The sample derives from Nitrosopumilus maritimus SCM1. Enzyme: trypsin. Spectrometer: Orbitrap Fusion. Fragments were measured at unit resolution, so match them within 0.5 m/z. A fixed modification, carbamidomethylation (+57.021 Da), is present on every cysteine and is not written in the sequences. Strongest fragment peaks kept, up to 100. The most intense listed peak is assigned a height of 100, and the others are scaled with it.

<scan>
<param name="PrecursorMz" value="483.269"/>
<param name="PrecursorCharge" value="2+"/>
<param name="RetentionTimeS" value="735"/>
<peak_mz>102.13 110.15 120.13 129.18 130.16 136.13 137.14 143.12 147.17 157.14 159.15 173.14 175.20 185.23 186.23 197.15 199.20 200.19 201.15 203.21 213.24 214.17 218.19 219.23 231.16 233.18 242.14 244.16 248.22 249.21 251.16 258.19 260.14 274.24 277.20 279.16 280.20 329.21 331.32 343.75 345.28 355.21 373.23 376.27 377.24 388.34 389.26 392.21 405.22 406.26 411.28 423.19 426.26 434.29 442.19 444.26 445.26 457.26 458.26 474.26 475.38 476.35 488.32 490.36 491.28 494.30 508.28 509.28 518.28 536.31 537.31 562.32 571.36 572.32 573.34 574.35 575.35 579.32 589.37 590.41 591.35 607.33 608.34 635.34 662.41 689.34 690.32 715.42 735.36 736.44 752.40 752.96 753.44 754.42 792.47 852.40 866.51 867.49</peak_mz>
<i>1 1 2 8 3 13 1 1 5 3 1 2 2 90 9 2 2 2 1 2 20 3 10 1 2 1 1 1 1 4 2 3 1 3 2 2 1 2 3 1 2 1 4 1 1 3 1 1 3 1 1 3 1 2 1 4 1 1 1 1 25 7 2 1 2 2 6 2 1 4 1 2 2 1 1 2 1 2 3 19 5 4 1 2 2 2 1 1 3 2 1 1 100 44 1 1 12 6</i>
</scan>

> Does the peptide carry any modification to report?
No modification to report.

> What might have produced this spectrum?
VIYDSGLAK - 0.99

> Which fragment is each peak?
129.18 is y_1-H2O, 136.13 is Y immonium, 147.17 is y_1, 185.23 is a_2, 213.24 is b_2, 218.19 is y_2, 331.32 is y_3, 388.34 is y_4, 475.38 is y_5, 476.35 is y_5 isotope, 590.41 is y_6, 591.35 is y_6 isotope, 607.33 is a_6, 735.36 is y_7-H2O, 753.44 is y_7, 754.42 is y_7 isotope, 866.51 is y_8, 867.49 is y_8 isotope